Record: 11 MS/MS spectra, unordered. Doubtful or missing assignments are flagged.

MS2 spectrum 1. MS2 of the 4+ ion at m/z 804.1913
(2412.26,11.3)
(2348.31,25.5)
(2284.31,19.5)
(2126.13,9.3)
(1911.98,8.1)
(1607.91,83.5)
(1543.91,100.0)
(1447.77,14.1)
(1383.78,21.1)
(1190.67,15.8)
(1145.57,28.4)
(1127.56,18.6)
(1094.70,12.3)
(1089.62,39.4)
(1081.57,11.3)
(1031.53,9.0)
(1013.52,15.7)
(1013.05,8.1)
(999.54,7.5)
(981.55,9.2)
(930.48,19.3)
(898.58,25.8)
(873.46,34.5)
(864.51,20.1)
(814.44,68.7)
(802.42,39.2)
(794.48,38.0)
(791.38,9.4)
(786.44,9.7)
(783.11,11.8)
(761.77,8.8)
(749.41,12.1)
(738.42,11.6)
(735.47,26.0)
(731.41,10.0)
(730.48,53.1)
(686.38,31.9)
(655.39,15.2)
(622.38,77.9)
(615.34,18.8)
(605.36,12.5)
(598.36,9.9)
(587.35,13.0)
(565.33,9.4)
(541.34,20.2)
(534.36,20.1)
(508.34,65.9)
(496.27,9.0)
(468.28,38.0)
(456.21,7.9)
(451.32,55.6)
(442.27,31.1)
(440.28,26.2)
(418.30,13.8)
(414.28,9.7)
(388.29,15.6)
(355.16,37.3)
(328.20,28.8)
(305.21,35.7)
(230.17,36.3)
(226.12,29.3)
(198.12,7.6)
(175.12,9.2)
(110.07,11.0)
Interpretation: unidentified

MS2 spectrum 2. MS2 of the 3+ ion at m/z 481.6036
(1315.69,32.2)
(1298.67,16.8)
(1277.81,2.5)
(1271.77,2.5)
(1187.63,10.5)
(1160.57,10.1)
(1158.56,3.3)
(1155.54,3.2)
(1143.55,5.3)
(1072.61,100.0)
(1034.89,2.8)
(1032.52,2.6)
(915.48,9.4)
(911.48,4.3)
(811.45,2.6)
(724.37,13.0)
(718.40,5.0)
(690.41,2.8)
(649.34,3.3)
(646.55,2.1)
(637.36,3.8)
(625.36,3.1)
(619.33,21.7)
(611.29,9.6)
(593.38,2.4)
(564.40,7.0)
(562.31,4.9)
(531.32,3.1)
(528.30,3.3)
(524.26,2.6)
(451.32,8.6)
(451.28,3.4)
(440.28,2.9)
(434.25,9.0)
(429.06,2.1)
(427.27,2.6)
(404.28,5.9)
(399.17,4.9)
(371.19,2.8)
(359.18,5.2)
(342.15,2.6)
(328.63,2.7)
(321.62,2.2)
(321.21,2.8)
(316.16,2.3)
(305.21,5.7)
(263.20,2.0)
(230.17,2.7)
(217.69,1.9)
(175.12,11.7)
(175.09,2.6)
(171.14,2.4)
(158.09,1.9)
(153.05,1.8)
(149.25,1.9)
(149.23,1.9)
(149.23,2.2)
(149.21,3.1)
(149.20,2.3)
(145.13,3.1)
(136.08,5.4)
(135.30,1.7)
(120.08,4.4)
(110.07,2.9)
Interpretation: no peptide assigned

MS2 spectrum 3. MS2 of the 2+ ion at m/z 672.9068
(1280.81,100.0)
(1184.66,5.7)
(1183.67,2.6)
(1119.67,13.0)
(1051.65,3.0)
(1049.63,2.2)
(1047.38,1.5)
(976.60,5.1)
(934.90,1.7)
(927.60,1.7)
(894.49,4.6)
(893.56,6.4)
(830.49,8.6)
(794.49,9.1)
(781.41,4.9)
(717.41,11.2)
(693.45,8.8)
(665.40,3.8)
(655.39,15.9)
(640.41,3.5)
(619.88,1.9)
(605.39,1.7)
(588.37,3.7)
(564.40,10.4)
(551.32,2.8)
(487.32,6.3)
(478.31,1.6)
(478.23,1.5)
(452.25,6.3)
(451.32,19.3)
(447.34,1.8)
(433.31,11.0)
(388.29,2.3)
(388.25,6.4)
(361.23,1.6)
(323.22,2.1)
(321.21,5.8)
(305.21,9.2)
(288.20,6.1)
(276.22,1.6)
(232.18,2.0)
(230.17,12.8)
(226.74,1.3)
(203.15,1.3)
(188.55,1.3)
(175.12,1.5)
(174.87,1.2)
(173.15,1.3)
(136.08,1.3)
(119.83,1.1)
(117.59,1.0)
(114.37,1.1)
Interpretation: none found

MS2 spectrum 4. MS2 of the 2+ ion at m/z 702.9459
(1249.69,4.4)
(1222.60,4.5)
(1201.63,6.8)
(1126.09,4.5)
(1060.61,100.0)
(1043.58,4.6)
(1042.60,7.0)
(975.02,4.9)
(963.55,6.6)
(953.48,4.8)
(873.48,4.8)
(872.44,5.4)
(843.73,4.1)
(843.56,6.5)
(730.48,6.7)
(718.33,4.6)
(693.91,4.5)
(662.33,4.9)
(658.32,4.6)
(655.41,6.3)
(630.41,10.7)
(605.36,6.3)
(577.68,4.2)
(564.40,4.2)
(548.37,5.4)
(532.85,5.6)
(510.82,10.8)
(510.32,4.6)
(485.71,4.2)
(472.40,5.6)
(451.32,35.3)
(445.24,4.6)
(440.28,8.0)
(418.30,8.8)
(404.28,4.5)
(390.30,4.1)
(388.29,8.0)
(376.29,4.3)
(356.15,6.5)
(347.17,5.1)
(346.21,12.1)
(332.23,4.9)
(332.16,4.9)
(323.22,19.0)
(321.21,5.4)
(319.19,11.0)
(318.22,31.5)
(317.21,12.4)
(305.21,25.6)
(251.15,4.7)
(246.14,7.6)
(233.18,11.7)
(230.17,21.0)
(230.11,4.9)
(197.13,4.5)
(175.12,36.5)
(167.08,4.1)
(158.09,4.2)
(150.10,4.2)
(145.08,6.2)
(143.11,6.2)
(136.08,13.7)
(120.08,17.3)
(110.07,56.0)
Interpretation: unassigned

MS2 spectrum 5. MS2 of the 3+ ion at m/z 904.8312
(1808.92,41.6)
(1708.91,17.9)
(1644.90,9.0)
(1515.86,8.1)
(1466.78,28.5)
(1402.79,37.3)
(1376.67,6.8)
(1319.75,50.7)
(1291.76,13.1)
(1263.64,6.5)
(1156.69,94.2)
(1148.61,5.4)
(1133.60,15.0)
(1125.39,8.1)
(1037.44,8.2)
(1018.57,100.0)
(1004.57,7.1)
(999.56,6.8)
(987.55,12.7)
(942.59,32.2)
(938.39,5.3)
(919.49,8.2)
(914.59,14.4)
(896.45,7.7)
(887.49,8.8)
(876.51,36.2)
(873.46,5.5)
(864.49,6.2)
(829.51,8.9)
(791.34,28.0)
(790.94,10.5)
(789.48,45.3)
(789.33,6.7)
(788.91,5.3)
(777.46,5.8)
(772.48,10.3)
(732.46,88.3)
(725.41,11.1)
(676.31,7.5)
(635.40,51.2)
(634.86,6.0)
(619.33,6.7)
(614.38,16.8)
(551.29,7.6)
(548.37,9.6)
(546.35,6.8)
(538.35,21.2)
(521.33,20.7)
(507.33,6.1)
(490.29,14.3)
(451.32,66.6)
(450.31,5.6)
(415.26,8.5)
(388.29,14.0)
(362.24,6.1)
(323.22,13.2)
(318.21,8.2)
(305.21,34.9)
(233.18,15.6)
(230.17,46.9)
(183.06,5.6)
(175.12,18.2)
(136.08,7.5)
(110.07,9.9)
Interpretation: unknown

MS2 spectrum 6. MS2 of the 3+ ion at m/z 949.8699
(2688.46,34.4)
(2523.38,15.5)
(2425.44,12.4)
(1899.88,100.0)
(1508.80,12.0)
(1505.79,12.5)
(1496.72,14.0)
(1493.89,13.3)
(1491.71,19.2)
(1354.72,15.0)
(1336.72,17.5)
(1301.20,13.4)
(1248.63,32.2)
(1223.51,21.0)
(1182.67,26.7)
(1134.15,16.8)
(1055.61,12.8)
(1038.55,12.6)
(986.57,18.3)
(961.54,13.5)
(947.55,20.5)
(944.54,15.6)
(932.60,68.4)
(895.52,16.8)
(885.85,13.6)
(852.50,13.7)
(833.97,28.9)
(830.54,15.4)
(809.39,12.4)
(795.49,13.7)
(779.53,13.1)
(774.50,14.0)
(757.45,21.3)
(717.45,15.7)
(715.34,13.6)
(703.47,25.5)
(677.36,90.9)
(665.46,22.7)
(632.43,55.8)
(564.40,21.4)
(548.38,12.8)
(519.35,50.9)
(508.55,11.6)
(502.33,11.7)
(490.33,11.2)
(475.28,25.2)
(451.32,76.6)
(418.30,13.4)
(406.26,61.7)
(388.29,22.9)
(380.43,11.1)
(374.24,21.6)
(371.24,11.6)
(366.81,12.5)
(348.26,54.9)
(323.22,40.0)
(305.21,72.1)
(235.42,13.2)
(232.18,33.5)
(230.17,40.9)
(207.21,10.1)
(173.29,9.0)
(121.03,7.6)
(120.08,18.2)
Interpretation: unknown

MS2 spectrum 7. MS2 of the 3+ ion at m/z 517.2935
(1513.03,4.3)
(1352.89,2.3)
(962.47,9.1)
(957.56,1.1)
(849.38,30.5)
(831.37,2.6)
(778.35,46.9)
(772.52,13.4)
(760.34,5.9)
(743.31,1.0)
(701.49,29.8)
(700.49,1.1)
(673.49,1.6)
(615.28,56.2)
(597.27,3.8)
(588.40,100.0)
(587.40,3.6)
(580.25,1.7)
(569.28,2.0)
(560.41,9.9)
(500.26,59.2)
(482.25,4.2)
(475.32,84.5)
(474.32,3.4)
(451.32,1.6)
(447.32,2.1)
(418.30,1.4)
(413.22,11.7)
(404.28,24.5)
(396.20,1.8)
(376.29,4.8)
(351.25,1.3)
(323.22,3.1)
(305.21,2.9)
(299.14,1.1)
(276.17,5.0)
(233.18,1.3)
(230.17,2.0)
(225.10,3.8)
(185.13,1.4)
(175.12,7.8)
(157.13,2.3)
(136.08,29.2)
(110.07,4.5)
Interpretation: no confident match

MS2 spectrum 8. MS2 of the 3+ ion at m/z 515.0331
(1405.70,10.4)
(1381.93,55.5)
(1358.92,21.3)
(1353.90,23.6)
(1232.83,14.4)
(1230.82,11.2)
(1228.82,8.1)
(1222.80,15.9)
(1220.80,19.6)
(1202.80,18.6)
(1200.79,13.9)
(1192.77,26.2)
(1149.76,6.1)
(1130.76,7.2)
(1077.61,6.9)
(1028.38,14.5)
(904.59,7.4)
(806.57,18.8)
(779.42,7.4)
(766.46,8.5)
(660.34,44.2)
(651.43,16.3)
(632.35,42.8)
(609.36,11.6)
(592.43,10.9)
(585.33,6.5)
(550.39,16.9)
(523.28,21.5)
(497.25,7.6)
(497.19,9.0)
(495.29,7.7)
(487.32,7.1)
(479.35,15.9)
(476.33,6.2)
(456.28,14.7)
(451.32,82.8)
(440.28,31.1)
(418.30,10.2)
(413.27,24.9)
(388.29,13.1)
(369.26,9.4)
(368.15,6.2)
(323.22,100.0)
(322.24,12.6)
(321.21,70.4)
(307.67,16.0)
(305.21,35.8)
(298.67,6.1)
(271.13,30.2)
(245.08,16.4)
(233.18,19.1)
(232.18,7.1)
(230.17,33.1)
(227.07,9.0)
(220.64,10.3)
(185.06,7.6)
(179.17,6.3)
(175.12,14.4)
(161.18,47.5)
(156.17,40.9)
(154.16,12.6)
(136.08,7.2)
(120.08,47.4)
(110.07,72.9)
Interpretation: not identified

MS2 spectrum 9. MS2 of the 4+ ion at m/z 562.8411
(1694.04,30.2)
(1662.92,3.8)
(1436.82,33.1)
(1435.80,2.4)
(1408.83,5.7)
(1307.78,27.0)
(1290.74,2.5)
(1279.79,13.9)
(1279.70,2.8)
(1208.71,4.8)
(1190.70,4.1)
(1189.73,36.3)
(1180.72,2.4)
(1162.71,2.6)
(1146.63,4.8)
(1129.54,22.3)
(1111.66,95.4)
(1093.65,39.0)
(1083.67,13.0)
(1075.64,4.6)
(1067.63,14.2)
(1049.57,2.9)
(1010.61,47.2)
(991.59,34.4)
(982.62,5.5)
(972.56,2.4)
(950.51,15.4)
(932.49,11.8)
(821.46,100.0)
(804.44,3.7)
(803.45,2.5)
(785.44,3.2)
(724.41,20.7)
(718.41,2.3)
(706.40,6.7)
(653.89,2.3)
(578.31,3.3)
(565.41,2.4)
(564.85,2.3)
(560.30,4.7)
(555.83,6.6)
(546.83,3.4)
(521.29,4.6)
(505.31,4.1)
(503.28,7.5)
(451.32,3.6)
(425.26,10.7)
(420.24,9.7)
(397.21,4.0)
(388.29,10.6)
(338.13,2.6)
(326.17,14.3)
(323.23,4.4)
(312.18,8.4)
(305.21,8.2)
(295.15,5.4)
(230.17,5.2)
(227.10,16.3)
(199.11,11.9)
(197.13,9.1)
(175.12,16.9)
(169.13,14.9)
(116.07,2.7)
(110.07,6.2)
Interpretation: unassigned

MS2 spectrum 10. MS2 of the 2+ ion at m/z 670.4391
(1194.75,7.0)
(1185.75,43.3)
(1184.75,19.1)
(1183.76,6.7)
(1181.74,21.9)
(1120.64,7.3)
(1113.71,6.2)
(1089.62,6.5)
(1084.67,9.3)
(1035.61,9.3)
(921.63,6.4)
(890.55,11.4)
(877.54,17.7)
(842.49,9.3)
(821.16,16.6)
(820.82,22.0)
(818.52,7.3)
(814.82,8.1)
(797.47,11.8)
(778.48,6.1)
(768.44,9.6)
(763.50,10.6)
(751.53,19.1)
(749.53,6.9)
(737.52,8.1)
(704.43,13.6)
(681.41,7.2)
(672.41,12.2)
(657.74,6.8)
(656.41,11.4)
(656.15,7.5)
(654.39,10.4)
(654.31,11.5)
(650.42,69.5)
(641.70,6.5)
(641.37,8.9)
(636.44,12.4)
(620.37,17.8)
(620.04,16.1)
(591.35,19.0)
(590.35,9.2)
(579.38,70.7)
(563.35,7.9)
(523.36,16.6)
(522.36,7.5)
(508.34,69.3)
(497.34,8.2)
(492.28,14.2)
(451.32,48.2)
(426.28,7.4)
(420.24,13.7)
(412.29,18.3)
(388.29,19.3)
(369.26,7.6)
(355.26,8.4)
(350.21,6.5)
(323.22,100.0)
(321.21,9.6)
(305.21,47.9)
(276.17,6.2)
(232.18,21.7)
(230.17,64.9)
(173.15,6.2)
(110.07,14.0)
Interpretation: no reliable match

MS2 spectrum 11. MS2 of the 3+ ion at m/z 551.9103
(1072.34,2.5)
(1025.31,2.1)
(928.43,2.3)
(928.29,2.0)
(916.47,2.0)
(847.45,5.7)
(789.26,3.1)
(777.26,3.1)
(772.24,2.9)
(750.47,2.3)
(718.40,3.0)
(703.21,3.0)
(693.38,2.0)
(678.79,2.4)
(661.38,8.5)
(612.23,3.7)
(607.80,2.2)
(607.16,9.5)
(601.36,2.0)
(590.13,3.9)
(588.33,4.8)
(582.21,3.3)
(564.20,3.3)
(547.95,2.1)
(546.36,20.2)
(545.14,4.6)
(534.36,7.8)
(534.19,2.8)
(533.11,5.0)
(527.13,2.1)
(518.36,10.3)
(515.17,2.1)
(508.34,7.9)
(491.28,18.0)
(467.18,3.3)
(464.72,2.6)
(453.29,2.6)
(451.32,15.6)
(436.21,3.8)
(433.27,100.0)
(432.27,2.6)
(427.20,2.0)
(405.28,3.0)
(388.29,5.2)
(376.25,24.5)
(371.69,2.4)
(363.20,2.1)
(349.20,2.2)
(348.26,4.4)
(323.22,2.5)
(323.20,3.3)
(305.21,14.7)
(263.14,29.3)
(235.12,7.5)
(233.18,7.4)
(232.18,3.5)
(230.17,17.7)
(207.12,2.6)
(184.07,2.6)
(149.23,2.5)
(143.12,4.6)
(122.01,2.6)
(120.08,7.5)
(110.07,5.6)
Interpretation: no confident match

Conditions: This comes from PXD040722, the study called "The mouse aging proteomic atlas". This one is from Mus musculus. The proteins had been digested by trypsin. Mass spectrometer: Orbitrap Fusion Lumos.